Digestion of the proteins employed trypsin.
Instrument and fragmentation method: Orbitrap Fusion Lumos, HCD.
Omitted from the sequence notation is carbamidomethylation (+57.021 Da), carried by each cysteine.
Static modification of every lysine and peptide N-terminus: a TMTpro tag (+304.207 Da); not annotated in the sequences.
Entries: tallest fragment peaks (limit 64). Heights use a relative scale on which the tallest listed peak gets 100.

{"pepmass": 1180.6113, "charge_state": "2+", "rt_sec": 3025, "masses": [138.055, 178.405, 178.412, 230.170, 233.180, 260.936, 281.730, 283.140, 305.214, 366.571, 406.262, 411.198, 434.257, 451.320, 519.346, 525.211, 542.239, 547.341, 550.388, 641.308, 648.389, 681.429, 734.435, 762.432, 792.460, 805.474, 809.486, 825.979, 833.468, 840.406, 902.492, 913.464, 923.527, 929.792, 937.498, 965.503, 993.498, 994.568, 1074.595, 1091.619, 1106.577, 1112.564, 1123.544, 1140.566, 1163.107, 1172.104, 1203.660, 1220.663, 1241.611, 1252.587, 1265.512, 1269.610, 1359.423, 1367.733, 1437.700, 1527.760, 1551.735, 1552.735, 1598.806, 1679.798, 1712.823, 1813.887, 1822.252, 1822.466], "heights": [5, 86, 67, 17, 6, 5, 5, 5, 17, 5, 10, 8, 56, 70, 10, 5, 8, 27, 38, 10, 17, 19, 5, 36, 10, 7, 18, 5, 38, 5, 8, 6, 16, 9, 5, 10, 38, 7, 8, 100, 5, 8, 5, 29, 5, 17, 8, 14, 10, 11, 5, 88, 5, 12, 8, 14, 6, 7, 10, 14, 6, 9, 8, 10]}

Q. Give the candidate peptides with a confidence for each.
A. EITNACFEPANQMVK
Probability correct: 99%
Competing matches: none

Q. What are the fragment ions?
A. internal-PAN = 283.14, cleaved tag = 305.21, a_1 = 406.26, internal-PANQ = 411.20, b_1 = 434.26, y_1 = 451.32, a_2 = 519.35, internal-PANQM = 542.24, b_2 = 547.34, y_2 = 550.39, internal-PANQMV = 641.31, b_3 = 648.39, y_3 = 681.43, a_4 = 734.44, b_4 = 762.43, y_4-NH3 = 792.46, a_5 = 805.47, y_4 = 809.49, b_5 = 833.47, y_5 = 923.53, a_6 = 965.50, b_6 = 993.50, y_6 = 994.57, y_7-NH3 = 1074.60, y_7 = 1091.62, b_7-NH3 = 1123.54, b_7 = 1140.57, p-NH3++ = 1172.10, y_8 = 1220.66, a_8 = 1241.61, b_8-NH3 = 1252.59, b_8 = 1269.61, y_9 = 1367.73, b_10 = 1437.70, y_10 = 1527.76, b_11 = 1551.74, b_11 13C = 1552.74, y_11 = 1598.81, b_12 = 1679.80, y_13 = 1813.89

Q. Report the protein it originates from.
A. Tubulin alpha-1A chain (TUBA1A, Q71U36), residues 290 to 304; it is shared, with other genes numbering 5.